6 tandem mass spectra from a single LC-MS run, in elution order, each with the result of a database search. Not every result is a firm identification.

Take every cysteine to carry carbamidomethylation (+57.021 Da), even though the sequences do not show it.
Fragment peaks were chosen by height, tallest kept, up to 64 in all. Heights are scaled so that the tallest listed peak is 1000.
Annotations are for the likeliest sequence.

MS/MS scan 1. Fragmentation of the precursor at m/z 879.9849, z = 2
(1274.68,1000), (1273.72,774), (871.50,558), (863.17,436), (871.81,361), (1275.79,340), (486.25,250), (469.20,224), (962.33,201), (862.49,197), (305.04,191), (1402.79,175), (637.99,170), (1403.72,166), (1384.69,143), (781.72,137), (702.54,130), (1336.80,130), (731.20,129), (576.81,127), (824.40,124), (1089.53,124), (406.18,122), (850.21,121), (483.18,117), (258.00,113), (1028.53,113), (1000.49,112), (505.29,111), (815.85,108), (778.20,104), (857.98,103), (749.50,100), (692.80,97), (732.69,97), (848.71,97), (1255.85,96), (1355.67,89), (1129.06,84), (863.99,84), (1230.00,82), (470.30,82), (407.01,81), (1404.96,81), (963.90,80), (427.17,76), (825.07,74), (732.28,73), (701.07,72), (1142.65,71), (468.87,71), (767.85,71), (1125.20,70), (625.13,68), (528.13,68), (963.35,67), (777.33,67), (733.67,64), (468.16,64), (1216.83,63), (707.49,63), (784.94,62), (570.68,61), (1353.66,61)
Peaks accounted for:
1273.72	y12
871.81	parent-NH3++
486.25	b4
469.20	b4-NH3
305.04	y3
1402.79	y13
1403.72	y13 isotope
1384.69	y13-H2O
1336.80	b12-NH3
731.20	y7
1089.53	y10
406.18	y4
1028.53	b9
1000.49	a9
505.29	y5
470.30	b4-NH3 isotope
732.28	y7 isotope
468.16	b4-H2O
1353.66	b12
Proposed peptides: {"NNKEPSKTELLVTGTK": 0.90}
Matched intensity: 35%
Source protein: PRIT domain-containing protein (A0AAU7BBB6)
Observed mass: 1757.955 Da

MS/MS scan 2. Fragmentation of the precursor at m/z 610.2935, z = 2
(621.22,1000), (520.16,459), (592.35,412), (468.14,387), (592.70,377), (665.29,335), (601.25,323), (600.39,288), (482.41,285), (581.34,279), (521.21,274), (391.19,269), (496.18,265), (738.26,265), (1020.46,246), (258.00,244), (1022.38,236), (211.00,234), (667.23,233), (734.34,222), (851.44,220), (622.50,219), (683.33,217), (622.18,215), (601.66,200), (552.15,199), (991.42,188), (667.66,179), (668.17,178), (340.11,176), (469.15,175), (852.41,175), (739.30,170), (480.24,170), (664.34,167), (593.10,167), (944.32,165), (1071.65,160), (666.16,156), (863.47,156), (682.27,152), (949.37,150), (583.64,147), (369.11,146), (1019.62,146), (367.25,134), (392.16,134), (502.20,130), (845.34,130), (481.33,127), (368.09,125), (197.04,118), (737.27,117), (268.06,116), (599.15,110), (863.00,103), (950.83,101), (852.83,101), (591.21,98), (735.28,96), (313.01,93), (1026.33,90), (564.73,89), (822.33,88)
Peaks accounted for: nothing assigned
Proposed peptides: no reliable match
Observed mass: 1218.572 Da

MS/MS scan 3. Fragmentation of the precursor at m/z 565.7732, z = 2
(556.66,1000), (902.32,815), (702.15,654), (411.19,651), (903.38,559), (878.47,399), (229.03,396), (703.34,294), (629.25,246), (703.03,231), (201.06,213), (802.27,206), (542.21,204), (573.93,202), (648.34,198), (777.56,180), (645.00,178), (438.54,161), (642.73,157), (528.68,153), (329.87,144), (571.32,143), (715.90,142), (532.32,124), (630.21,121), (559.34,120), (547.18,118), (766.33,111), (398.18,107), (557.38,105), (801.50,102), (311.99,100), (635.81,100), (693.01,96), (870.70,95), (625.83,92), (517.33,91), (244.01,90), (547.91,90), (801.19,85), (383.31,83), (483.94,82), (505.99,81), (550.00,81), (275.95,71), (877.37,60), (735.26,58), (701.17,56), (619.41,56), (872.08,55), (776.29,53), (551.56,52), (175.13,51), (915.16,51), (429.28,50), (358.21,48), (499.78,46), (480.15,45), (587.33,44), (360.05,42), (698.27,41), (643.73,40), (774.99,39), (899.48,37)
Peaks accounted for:
556.66	parent-H2O++
902.32	y8
702.15	y6
411.19	b4-H2O
903.38	y8 isotope
229.03	b2
629.25	b6-H2O
703.03	y6 isotope
201.06	a2
542.21	b5-H2O
329.87	b3
571.32	y5
630.21	b6-H2O isotope
801.50	y7
311.99	b3-H2O
483.94	y4
429.28	b4
Proposed peptides: {"DITVMSSSYK": 0.99}
Matched intensity: 54%
Source protein: PRIT domain-containing protein (A0AAU7BBB6)
Observed mass: 1129.532 Da

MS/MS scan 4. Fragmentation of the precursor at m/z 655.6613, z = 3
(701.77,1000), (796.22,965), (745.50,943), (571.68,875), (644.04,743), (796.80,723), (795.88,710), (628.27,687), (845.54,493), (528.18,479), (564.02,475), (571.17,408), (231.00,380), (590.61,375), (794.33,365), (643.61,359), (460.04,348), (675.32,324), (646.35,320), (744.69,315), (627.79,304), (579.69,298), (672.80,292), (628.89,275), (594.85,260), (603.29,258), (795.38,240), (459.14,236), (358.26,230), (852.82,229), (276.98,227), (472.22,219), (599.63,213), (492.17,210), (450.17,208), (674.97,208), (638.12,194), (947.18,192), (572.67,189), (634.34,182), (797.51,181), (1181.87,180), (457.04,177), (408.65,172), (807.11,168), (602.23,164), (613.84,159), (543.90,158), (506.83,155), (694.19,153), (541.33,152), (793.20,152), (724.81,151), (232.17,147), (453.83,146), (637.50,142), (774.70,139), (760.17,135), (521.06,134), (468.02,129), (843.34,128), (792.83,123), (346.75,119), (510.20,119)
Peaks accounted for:
701.77	y12++
571.68	y10++
795.88	y14++
628.27	y11++
564.02	y15+++ or b5
460.04	y4
744.69	y13++ or b13-H2O++
459.14	b4-H2O
358.26	b3-H2O
276.98	b2
468.02	y12+++
Proposed peptides: {"EFVTSFLPNNNNKEPSK": 0.99}
Matched intensity: 27%
Source protein: PRIT domain-containing protein (A0AAU7BBB6)
Observed mass: 1963.962 Da

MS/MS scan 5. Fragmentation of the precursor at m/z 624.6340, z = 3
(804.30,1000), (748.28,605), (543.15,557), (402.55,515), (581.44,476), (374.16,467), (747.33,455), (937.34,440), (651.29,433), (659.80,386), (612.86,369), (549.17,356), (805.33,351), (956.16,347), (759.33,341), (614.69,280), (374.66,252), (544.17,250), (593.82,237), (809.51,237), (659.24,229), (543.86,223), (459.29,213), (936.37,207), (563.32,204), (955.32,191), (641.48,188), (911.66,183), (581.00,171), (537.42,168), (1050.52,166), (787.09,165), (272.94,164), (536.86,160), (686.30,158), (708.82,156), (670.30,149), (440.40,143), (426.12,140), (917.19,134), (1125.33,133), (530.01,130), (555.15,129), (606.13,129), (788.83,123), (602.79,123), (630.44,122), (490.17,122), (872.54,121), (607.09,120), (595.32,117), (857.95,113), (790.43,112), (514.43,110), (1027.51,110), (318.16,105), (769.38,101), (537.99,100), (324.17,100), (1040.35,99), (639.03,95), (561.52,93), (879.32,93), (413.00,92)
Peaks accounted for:
804.30	y7
543.15	y10++
374.16	y6++
747.33	y6
651.29	b12-H2O++
659.80	y12++
805.33	y7 isotope
593.82	y11++
459.29	y8++
563.32	b10++
955.32	b8
686.30	b5
1125.33	b10
555.15	b4
790.43	y14++
769.38	b6-H2O
Proposed peptides: {"EYYVMTPALGPPNEYK": 0.99}
Matched intensity: 35%
Source protein: PRIT domain-containing protein (A0AAU7BBB6)
Observed mass: 1870.880 Da

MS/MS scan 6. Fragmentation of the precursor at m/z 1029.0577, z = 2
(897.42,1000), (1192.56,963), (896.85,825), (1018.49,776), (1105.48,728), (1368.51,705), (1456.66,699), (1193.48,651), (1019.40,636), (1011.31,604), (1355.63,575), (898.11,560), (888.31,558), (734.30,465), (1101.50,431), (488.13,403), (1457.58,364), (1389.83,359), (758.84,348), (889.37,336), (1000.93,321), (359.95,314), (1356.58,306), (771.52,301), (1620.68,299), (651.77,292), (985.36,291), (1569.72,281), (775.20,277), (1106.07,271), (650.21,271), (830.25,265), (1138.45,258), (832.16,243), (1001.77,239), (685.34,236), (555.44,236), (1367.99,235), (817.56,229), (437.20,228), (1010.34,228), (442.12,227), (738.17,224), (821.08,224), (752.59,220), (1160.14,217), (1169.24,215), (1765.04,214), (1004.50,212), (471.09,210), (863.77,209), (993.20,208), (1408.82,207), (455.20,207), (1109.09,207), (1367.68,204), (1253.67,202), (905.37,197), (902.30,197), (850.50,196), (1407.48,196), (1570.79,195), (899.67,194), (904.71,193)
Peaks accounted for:
1192.56	y11
1018.49	y9
1105.48	y10
1456.66	y13
1193.48	y11 isotope
1019.40	y9 isotope
1355.63	y12
488.13	b4
1457.58	y13 isotope
1356.58	y12 isotope
1620.68	b15
1569.72	y14
650.21	y5
685.34	b6-NH3
437.20	y3
471.09	b4-NH3
850.50	y7
1570.79	y14 isotope
Proposed peptides: {"QFIVITYSSPATVNVYVR": 0.99}
Matched intensity: 36%
Source protein: PRIT domain-containing protein (A0AAU7BBB6)
Observed mass: 2056.101 Da

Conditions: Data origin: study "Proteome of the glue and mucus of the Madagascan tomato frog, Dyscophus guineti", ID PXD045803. The sample is from Dyscophus guineti. Recorded for this sample: time: adult. Protein digestion was performed with trypsin. Instrument | Q Exactive. Fragment masses are of low resolution, good to about 0.5 m/z.